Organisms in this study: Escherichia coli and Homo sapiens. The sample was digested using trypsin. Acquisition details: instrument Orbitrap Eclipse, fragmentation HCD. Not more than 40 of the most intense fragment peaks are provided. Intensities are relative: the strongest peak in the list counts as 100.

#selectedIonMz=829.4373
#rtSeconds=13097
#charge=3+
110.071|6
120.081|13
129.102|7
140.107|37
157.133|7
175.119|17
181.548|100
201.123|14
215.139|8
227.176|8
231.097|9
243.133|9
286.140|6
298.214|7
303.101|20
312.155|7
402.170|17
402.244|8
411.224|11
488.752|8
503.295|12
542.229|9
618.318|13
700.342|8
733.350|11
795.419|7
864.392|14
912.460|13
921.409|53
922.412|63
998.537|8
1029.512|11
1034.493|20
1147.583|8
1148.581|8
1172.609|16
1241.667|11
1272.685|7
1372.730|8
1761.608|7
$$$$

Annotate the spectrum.
175.119 -> y1+ +R, 402.244 -> y3+ +QV, 503.295 -> y4+ +T, 618.318 -> y5+ +D, 733.350 -> y6+ +D, 864.392 -> y7+ +M, 921.409 -> y8+ +G, 1034.493 -> y9+ +L, 1147.583 -> y10+ +I, 215.139 -> b2+ +TL, 998.537 -> b10+, 700.342 -> b7-NH3+, 411.224 -> int. PALE, 1148.581 -> y10+ M+1

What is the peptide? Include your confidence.
TLSNMGILPALEVILGMDDTQVR, probability 0.99